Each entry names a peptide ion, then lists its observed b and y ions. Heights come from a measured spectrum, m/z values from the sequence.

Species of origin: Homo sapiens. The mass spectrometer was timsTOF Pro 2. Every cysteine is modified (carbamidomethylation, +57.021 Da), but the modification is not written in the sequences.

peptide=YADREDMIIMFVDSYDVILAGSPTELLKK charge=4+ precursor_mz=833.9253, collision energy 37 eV
[275.2078, 63] y2
[441.1765, 68] b7++
[497.7186, 57] b8++
[554.2606, 68] b9++
[578.8505, 13] y11++
[619.7808, 17] b10++
[635.2784, 13] b5
[635.3925, 29] y12++
[693.3151, 29] b11++
[731.4662, 13] y6
[750.3053, 48] b6
[828.5189, 31] y7
[867.4879, 60] y16++
[881.3458, 76] b7
[915.5510, 37] y8
[925.0013, 35] y17++
[972.5724, 32] y9
[974.5355, 76] y18++
[994.4299, 92] b8
[1043.6095, 100] y10
[1048.0697, 63] y19++
[1107.5139, 32] b9
[1113.5900, 28] y20++
[1156.6936, 15] y11
[1170.1320, 60] y21++
[1209.5714, 13] b21++
[1238.5544, 41] b10
[1269.7777, 33] y12
[1385.6228, 27] b11

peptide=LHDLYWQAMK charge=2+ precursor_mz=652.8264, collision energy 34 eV
[251.1503, 100] b2
[278.1533, 66] y2
[349.1904, 25] y3
[366.1772, 60] b3
[477.2490, 25] y4
[479.2613, 55] b4
[642.3246, 31] b5
[663.3283, 39] y5
[826.3916, 78] y6
[828.4039, 33] b6
[939.4757, 26] y7
[1027.4996, 46] b8
[1054.5027, 41] y8
[1191.5615, 24] y9

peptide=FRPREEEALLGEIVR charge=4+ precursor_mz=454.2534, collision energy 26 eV
[274.1874, 35] y2
[343.6903, 19] b5++
[387.2714, 25] y3
[408.2116, 32] b6++
[472.7329, 100] b7++
[508.2514, 48] b8++
[557.3307, 26] b4
[564.7935, 42] b9++
[573.3355, 56] y5
[621.3355, 29] b10++
[649.8462, 24] b11++
[686.4196, 16] y6
[714.3675, 27] b12++
[1015.4955, 21] b8

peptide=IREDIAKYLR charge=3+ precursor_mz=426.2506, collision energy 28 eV
[451.2664, 33] y3
[514.2620, 100] b4
[579.3613, 28] y4
[627.3461, 24] b5
[650.3984, 17] y5
[826.4781, 20] b7

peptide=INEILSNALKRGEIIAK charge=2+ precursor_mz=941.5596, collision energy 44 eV
[218.1499, 32] y2
[357.1768, 100] b3
[444.3181, 11] y4
[470.2609, 32] b4
[583.3450, 10] b5
[670.3770, 10] b6
[786.4832, 23] y7
[855.4570, 10] b8
[914.5782, 10] y8
[1027.6622, 25] y9
[1212.7423, 33] y11
[1299.7743, 47] y12
[1412.8584, 25] y13
[1438.8013, 42] b13
[1664.9694, 23] b15

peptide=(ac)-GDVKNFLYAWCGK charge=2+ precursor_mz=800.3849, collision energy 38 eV
[204.1343, 28] y2
[314.1347, 31] b3
[364.1649, 100] y3
[442.2296, 21] b4
[550.2442, 46] y4
[556.2725, 32] b5
[621.2814, 61] y5
[703.3409, 28] b6
[784.3447, 36] y6
[816.4250, 31] b7
[897.4287, 37] y7
[979.4883, 11] b8
[1044.4972, 19] y8
[1050.5255, 5] b9
[1158.5400, 42] y9
[1236.6047, 5] b10
[1286.6350, 11] y10

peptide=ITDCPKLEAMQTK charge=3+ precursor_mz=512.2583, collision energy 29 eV
[215.1390, 52] b2
[248.1605, 35] y2
[376.2191, 83] y3
[474.7628, 14] y8++
[507.2596, 72] y4
[523.2892, 57] y9++
[578.2966, 62] y5
[603.3045, 100] y10++
[644.3073, 69] b11++
[660.8179, 37] y11++
[707.3392, 31] y6
[711.3418, 14] y12++
[715.3444, 38] b6
[820.4233, 51] y7
[948.5183, 27] y8
[1045.5710, 37] y9

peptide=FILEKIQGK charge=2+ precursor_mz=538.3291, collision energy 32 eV
[332.1928, 51] y3
[445.2769, 100] y4
[503.2864, 39] b4
[573.3719, 57] y5
[702.4145, 12] y6
[744.4655, 34] b6
[815.4985, 73] y7
[928.5826, 47] y8

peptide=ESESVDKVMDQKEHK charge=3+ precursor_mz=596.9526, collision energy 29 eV
[284.1717, 71] y2
[392.7010, 51] y6++
[541.3093, 64] y4
[571.8030, 43] y9++
[629.3165, 41] y10++
[647.2519, 60] b6
[669.3679, 24] y5
[678.8506, 54] y11++
[722.3666, 100] y12++
[775.3469, 40] b7
[915.4353, 29] y7

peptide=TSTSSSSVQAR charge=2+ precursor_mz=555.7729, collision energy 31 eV
[374.2146, 11] y3
[464.1987, 21] b5
[473.2831, 23] y4
[560.3151, 62] y5
[647.3471, 45] y6
[734.3792, 100] y7
[821.4112, 12] y8
[922.4589, 43] y9
[1009.4909, 23] y10

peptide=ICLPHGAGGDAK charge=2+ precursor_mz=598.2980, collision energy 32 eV
[387.2061, 100] b3
[447.2198, 26] y5
[518.2569, 55] y6
[575.2784, 26] y7
[621.3177, 26] b5
[749.3763, 89] b7
[809.3900, 63] y9
[978.4462, 29] b10
[1082.5048, 53] y11

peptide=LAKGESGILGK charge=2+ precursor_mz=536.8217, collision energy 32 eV
[317.2183, 30] y3
[370.2449, 67] b4
[499.2875, 29] b5
[574.3559, 37] y6
[586.3195, 12] b6
[643.3409, 42] b7
[703.3985, 9] y7
[760.4199, 100] y8
[869.5091, 19] b9
[888.5149, 9] y9
[926.5306, 39] b10
[959.5520, 11] y10

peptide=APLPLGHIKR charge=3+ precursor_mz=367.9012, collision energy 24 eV
[305.6928, 100] y5++
[379.2340, 13] b4
[416.2980, 28] y3
[467.3033, 94] y8++
[553.3569, 29] y4
[610.3784, 68] y5
[723.4624, 53] y6
[820.5152, 59] y7

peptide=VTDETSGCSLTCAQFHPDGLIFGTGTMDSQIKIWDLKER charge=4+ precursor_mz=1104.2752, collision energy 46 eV
[432.2565, 30] y3
[445.1929, 43] b4
[544.3166, 90] y8++
[545.3406, 14] y4
[546.2406, 29] b5
[633.2726, 14] b6
[664.8879, 57] y10++
[690.2941, 63] b7
[708.4039, 28] y11++
[846.4468, 61] y6
[850.3247, 54] b8
[881.9614, 48] y14++
[897.8747, 57] b16++
[1032.4253, 86] b19++
[1087.6259, 35] y8
[1145.5094, 14] b21++
[1204.6357, 100] y21++
[1219.0436, 34] b22++
[1442.6329, 33] b27++